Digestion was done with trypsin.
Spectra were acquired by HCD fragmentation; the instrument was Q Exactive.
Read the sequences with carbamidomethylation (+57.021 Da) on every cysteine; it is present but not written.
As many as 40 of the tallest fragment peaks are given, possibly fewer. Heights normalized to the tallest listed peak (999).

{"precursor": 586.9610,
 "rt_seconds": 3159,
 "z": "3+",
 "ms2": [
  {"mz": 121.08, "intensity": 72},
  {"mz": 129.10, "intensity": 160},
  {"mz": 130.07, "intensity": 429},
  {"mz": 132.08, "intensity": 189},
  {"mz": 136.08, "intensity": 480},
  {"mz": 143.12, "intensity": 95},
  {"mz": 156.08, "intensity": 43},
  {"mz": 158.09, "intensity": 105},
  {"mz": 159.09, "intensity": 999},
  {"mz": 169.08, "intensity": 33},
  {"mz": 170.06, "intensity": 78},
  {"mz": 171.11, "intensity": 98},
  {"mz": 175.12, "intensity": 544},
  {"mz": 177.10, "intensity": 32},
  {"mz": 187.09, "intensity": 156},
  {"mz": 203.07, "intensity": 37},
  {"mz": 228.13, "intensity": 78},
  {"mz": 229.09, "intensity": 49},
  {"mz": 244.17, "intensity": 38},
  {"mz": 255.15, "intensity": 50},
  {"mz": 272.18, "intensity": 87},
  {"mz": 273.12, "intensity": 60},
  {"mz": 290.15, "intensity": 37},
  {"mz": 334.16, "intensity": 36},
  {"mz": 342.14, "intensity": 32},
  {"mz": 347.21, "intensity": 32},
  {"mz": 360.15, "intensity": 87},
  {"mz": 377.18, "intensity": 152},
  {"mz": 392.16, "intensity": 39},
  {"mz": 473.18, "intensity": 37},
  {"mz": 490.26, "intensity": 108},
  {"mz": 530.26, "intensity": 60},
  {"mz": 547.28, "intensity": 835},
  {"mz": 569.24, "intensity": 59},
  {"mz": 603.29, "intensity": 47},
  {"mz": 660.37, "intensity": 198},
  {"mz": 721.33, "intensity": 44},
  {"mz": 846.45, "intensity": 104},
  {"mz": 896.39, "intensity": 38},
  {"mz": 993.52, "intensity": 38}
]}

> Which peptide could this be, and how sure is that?
IGGFNNYFWIGLSDR [0.99]

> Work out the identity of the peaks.
136.08 → imm. Y
143.12 → a2
158.09 → y1-NH3
159.09 → imm. W
171.11 → b2
175.12 → y1
203.07 → internal-SD
228.13 → b3
229.09 → internal-NN
273.12 → y2-NH3
290.15 → y2
334.16 → internal-FW
360.15 → y3-NH3
377.18 → y3
392.16 → internal-NNY
490.26 → y4
530.26 → y5-NH3
547.28 → y5
603.29 → b6
660.37 → y6
846.45 → y7
896.39 → b8-NH3
993.52 → y8